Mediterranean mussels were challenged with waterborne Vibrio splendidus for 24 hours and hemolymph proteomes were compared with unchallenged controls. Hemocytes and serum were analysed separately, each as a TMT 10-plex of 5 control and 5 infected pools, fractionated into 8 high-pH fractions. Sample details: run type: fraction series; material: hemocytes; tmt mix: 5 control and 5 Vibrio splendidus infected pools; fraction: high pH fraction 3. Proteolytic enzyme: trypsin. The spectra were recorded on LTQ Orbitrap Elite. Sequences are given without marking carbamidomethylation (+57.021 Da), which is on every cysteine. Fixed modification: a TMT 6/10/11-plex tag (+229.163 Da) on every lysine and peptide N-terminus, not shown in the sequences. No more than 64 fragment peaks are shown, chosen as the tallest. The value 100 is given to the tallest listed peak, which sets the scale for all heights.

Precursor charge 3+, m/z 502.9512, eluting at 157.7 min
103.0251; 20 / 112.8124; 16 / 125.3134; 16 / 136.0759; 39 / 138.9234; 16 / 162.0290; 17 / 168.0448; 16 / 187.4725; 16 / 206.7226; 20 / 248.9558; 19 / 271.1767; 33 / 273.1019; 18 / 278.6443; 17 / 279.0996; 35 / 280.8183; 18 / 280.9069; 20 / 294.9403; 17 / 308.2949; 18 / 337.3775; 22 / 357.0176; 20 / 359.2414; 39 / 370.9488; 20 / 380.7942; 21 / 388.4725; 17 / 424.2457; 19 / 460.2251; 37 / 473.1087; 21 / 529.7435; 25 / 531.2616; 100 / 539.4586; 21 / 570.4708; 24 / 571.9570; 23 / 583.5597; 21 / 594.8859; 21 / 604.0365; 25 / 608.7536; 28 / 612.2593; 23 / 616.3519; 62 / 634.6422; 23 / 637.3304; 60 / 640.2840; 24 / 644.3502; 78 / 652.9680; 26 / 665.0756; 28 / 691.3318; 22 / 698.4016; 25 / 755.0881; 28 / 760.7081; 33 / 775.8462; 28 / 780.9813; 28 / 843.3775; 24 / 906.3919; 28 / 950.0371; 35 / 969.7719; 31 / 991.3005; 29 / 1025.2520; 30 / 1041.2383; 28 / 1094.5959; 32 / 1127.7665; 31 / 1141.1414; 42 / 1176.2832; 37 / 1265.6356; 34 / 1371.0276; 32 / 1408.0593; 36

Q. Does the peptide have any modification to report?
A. No, there is none to report.

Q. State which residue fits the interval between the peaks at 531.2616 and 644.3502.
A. The peaks are 113.0886 apart, matching leucine or isoleucine (L/I) with residue mass 113.0841.

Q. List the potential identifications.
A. DDALLLYDAIR
Confidence in the match: 95%
Next best: nothing close

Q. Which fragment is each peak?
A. 531.2616 b3; 644.3502 b4; 616.3519 a4; 637.3304 y5; 359.2414 y3; 136.0759 imm(Y); 460.2251 b2; 271.1767 y2-NH3